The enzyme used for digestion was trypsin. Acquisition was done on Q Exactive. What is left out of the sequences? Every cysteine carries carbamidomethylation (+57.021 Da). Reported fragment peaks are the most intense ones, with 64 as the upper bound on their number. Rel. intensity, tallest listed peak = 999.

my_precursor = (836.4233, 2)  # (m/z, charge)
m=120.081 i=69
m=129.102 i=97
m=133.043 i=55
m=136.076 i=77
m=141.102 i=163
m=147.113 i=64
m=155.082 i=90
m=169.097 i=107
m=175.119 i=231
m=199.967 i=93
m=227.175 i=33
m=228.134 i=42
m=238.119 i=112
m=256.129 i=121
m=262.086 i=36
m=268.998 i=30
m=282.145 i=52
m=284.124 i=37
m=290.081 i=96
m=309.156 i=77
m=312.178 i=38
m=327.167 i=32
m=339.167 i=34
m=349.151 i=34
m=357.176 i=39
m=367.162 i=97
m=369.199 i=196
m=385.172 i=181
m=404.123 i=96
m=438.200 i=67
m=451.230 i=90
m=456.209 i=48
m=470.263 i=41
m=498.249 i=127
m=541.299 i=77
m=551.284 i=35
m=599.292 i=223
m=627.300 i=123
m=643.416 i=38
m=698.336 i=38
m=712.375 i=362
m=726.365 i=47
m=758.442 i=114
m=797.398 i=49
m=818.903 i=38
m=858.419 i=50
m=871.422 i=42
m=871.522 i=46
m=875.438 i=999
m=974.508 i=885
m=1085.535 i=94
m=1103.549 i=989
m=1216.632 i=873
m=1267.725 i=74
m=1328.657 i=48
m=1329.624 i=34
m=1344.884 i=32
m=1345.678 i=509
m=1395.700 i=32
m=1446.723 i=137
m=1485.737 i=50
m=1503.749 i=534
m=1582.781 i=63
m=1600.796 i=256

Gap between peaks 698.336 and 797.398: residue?
Peak-to-peak difference 99.062; matches valine (V), residue mass 99.068.

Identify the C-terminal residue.
Arginine, R.

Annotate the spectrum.
175.119 y1 +R
312.178 y2 +H
369.199 y3 +G
599.292 y5 +TE
712.375 y6 +L
875.438 y7 +Y
974.508 y8 +V
1103.549 y9 +E
1216.632 y10 +L
1345.678 y11 +E
1446.723 y12 +T
1503.749 y13 +G
1600.796 y14 +P
169.097 b2 +AP
327.167 b4 +GT
456.209 b5 +E
698.336 b7 +LE
797.398 b8 +V
858.419 y7-NH3
1085.535 y9-H2O
1328.657 y11-NH3
1485.737 y13-H2O
1582.781 y14-H2O
309.156 b4-H2O
438.200 b5-H2O
551.284 b6-H2O
141.102 a2
155.082 int(PG)
238.119 int(PGT-H2O)
256.129 int(PGT)
385.172 int(PGTE)
627.300 int(PGTELE)
136.076 Imm-Y

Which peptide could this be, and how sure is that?
- APGTELEVYLTEGHR	99%

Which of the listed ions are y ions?
y1, y2, y3, y5, y6, y7, y8, y9, y10, y11, y12, y13 and y14.